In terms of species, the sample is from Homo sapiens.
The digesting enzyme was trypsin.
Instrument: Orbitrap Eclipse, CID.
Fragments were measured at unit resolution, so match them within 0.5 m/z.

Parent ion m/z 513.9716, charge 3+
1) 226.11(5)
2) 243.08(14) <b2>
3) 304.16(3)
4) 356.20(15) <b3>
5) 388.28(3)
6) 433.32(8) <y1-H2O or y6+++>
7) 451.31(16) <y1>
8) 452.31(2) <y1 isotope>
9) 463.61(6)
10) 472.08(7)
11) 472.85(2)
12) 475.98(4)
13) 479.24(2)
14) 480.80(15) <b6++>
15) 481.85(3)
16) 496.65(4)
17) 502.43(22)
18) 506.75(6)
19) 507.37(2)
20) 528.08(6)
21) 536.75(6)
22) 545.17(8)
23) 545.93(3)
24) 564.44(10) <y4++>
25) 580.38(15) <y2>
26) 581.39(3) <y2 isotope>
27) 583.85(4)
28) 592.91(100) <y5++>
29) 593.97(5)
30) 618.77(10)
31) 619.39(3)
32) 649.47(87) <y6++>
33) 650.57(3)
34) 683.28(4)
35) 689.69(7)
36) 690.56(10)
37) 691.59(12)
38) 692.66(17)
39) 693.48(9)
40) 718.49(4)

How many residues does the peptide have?
8 residues in total.

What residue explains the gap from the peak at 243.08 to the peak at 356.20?
Gap of 113.12 observed, consistent with residue mass 113.08 for leucine or isoleucine (L/I).

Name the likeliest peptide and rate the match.
NQIGDK(+304.21)EK(+304.21)
How sure: firm, 99%

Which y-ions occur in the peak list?
y1, y2, y4, y5 and y6.

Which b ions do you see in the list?
b2, b3 and b6.

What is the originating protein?
Endoplasmic reticulum chaperone BiP (HSPA5, P11021), residues 574 to 581.